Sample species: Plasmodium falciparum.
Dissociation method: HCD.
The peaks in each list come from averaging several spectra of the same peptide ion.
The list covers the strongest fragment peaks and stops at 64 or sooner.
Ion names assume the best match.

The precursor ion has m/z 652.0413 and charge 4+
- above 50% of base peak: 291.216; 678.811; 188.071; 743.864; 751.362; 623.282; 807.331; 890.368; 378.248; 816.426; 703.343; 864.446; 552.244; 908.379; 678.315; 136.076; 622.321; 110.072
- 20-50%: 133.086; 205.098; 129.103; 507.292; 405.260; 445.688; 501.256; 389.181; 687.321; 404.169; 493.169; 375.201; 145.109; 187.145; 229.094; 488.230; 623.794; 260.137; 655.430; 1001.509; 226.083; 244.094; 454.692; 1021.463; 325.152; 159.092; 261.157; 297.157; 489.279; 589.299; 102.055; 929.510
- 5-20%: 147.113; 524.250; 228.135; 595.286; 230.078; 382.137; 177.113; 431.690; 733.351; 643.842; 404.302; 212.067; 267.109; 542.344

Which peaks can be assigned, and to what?
- y1 +K[iTRAQ4plex], 291.216
- y2 +S, 378.248
- y3 +E, 507.292
- y4 +D, 622.321
- y5 +E, 751.362
- y6 +L, 864.446
- y7 +H, 1001.509
- y7^2, 501.256
- y10^2 +QDE, 687.321
- y11^2 +L, 743.864
- b1 +[iTRAQ4plex]-D, 260.137
- b2 +E, 389.181
- b3 +Y, 552.244
- b4 +A, 623.282
- y3-H2O, 489.279
- y5-H2O, 733.351
- y10-H2O^2, 678.315
- y10-NH3^2, 678.811
- b6-H3PO4, 807.331
- b7-H3PO4, 908.379
- b8-H3PO4, 1021.463
- a3, 524.250
- a4, 595.286
- int(QD), 244.094
- int(EH), 267.109
- int(DEH), 382.137
- Imm-E, 102.055
- Imm-H, 110.072
- Imm-Y, 136.076
- cleaved tag, 145.109

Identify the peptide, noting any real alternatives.
[iTRAQ4plex]-DEYAS[Phospho]DTLLQDEHLEDESK[iTRAQ4plex] - fairly high

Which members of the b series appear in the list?
b1, b2, b3 and b4.

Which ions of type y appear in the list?
y1, y2, y3, y4, y5, y6, y7, y10 and y11.

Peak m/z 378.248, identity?
m/z 378.248 is due to y2, that is, the last 2 residues (SK), charge 1+.